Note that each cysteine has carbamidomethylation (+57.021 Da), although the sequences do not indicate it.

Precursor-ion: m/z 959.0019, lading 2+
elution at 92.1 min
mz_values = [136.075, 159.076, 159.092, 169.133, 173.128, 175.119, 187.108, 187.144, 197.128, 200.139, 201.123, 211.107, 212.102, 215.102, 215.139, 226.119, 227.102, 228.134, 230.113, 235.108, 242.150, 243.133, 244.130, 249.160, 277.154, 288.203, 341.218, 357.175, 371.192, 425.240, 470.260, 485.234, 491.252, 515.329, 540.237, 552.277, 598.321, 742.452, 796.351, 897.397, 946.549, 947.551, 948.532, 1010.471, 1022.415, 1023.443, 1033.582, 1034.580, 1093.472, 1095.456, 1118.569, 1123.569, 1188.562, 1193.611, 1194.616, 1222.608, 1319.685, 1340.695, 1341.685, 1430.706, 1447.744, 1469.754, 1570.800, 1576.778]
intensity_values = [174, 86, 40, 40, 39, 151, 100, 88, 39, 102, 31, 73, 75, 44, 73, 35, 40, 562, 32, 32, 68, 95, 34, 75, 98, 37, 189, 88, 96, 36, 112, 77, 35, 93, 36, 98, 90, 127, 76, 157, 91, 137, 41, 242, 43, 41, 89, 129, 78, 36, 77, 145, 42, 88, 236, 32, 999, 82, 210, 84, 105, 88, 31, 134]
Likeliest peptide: INIEQPVIITEDTFER
Match probability: 99%
Elemental formula: C85H137N21O29
Precursor error: +0.1 ppm
Bonds covered: 10 of 15
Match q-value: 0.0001
Source protein: WD40 repeat protein (GL50803_0016709, A8BGS8)
Protein's organism: Giardia intestinalis
Annotated peaks: 169.133 is int. PV-CO | 175.119 is y1 | 187.144 is int. IT-CO | 197.128 is int. PV | 200.139 is a2 | 211.107 is b2-NH3 | 215.139 is int. IT | 226.119 is int. QP | 228.134 is b2 | 243.133 is int. IE | 341.218 is b3 | 357.175 is int. NIE | 371.192 is int. IEQ | 470.260 is b4 | 485.234 is int. NIEQ | 552.277 is y4 | 598.321 is b5 | 796.351 is y6 | 897.397 is y7 | 1010.471 is y8 | 1123.569 is y9 | 1319.685 is y11 | 1430.706 is y12-NH3 | 1447.744 is y12 | 1576.778 is y13
Likely interfering peptide: SAEGTQFCSGFGGIGGLLR, charge 2, m/z 957.46; its peaks: 159.076 is b2 | 288.203 is y2 | 515.329 is y5 | 742.452 is y8 | 946.549 is y10 | 1033.582 is y11 | 1193.611 is y12

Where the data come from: The sample under study is from Giardia lamblia ATCC 50803. Sample details: material: trophozoite cells; medium: TYI-S-33; strain: WB-C6; genotype: parental, metronidazole sensitive. Peptides were produced with trypsin as the protease. Acquisition: HCD on Q Exactive Plus.